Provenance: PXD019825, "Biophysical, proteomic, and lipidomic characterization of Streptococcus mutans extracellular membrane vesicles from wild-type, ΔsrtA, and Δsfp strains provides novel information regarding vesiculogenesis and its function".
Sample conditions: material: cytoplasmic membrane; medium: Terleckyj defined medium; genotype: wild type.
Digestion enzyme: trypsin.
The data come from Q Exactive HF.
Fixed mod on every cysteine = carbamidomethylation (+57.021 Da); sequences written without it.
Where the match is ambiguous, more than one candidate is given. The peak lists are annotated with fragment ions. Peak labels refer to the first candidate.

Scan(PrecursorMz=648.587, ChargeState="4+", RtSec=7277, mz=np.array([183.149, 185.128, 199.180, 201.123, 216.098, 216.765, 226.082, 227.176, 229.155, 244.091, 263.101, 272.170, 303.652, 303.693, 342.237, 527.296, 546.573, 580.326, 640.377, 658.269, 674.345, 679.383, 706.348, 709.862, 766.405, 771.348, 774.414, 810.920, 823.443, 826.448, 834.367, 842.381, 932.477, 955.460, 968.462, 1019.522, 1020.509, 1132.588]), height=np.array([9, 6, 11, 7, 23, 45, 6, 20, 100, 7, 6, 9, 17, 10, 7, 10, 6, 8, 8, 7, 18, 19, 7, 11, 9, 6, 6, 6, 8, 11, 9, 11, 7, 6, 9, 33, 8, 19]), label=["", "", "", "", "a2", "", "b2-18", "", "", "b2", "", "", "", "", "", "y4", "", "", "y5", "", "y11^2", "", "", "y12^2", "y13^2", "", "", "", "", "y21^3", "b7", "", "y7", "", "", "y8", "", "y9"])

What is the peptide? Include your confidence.
NEFDSQLLLLASQLSYELHDKK, 99%